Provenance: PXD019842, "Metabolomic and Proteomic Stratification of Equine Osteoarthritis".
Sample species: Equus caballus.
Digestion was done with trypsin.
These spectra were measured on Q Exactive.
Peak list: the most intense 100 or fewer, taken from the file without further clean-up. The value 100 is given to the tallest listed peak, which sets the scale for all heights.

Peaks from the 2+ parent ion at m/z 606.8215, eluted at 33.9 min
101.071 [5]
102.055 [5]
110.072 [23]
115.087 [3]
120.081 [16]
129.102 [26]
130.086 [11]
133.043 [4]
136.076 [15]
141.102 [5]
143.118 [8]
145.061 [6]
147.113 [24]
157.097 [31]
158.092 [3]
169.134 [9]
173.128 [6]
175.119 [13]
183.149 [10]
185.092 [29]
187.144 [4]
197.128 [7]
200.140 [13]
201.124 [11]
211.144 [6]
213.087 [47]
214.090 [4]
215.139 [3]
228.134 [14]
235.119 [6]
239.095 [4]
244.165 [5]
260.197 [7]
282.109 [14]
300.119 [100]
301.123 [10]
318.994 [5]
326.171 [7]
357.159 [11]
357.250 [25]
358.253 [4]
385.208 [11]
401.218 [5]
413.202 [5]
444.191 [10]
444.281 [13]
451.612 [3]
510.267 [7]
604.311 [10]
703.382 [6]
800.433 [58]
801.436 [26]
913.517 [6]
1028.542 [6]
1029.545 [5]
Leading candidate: SPDLPVC[Carbamidomethyl]SPIK, almost certain, 99%
Modified residues: carbamidomethylation on C7 | Formula: C53H89N13O17S | Error: +5.3 ppm | Intensity explained: 74% | Backbone bonds with an ion: 9 of 10 | From protein: Beta-2-glycoprotein 1 (APOH, F6Z041) | Position in protein: 131-141 | Peptide ends: one end was not made by the enzyme | Stretches of unproven order: S1-P2
Peaks accounted for: y(1)-H2O 129.102, y(1)-NH3 130.086, immonium C(cam) 133.043, y(1) 147.113, a(2) 157.097, PV-CO internal 169.134, LP-CO internal 183.149, b(2) 185.092, PV internal 197.128, LP internal 211.144, PD internal 213.087, PD internal M+1 214.090, y(2) 260.197, b(3)-H2O 282.109, b(3) 300.119, b(3) M+1 301.123, PDL internal 326.171, PVC[Carbamidomethyl] internal 357.159, y(3) 357.250, y(3) M+1 358.253, a(4) 385.208, b(4) 413.202, PVC[Carbamidomethyl]S internal 444.191, y(4) 444.281, y(5) 604.311, y(6) 703.382, y(7) 800.433, y(7) M+1 801.436, y(8) 913.517, y(9) 1028.542, y(9) M+1 1029.545